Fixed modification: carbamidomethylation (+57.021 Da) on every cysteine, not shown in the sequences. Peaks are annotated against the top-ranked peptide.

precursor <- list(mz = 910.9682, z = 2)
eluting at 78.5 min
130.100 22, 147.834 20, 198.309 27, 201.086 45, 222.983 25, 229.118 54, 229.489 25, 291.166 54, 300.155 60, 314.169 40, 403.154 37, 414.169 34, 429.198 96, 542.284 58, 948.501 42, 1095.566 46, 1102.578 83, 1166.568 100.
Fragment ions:
mz,ion
1166.568,y11
429.198,b4
1102.578,y11-CH4SO
300.155,b3
542.284,b5
291.166,y3
229.118,b2
201.086,internal AE
948.501,y9
314.169,internal LAE
Putative IDs:
#1 DLAELIAM(ox)ITDNTISGK [fairly confident, 90%]
Modified residues: oxidation on M8
Monoisotopic mass: 1819.9237 Da
Mass error: -1.0 ppm
Bonds covered: 7 of 16
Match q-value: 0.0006
Organism: Pseudoramibacter alactolyticus
Residues whose order the peaks leave open: D1-L2, A7-M8, I9-I14, S15-K17

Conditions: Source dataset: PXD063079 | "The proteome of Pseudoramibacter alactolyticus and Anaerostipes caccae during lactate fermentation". The study covers Anaerostipes caccae and Pseudoramibacter alactolyticus. Enzyme used for proteolysis: trypsin. Spectra from Q Exactive, fragmentation method HCD.